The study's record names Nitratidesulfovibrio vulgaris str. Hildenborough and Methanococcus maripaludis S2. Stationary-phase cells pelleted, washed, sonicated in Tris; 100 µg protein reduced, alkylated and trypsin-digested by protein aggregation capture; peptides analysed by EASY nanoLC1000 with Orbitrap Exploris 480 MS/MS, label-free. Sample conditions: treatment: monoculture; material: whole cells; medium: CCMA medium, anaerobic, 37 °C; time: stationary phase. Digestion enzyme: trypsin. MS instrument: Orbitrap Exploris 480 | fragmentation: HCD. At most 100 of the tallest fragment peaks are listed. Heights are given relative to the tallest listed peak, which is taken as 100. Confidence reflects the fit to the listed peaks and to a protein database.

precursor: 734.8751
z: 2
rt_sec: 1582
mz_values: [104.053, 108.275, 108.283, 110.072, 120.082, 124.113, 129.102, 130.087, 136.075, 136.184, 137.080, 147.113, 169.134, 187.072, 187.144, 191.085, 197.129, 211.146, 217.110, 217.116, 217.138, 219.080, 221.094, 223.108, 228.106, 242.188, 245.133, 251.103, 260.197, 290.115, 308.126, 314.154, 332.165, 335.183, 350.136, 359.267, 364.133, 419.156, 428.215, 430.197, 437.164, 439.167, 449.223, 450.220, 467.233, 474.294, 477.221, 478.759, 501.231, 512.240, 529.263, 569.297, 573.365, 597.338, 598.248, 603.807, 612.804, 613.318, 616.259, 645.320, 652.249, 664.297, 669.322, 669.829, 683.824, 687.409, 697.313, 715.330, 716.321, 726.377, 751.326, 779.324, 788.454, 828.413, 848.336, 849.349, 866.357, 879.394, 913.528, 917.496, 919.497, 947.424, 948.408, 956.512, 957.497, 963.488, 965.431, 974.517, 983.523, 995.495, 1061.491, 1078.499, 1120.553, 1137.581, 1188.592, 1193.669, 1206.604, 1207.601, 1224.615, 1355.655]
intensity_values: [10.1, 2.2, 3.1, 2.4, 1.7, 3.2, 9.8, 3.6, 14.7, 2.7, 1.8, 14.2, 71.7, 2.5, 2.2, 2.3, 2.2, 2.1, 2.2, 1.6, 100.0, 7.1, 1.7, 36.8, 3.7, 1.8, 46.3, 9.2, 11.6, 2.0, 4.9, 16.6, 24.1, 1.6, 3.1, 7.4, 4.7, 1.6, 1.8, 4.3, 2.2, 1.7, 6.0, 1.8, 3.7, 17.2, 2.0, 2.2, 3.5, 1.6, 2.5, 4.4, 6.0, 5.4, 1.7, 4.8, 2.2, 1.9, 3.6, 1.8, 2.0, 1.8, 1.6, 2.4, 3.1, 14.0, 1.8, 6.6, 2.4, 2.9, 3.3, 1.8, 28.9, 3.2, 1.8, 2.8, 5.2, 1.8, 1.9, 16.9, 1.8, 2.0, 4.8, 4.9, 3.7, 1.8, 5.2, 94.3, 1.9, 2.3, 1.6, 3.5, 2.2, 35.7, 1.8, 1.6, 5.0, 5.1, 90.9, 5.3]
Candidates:
1. LMSYGETNVDVIK [50%]
2. LMSYGETNVDVLK [50%]
The sequence fits with Ile and with Leu.
Fragment matches (top candidate):
Imm-M: 104.05
y1-H2O: 129.10
y1-NH3: 130.09
Imm-Y: 136.08
y1: 147.11
int(GE): 187.07
int(MS-CO): 191.09
a2: 217.14
int(MS): 219.08
int(YG): 221.09
int(SY-CO): 223.11
y2-H2O: 242.19
b2: 245.13
int(SY): 251.10
y2: 260.20
int(SYG-H2O): 290.12
int(SYG): 308.13
b3-H2O: 314.15
b3: 332.17
int(YGE): 350.14
y3: 359.27
int(NVDV): 428.22
int(TNVD): 430.20
int(SYGE): 437.16
int(MSYG): 439.17
y4: 474.29
b4-H2O: 477.22
y9-H2O^2: 478.76
y10^2: 569.30
y5: 573.37
y11-H2O^2: 603.81
y11^2: 612.80
y12-H2O^2: 669.32
y12-H2O^2 iso1: 669.83
y6: 687.41
y7: 788.45
y8: 917.50
y9-H2O: 956.51
y9-NH3: 957.50
y9: 974.52
y10-NH3: 1120.55
y10: 1137.58
y11-H2O: 1206.60
y11-H2O iso1: 1207.60
y11: 1224.62
y12: 1355.66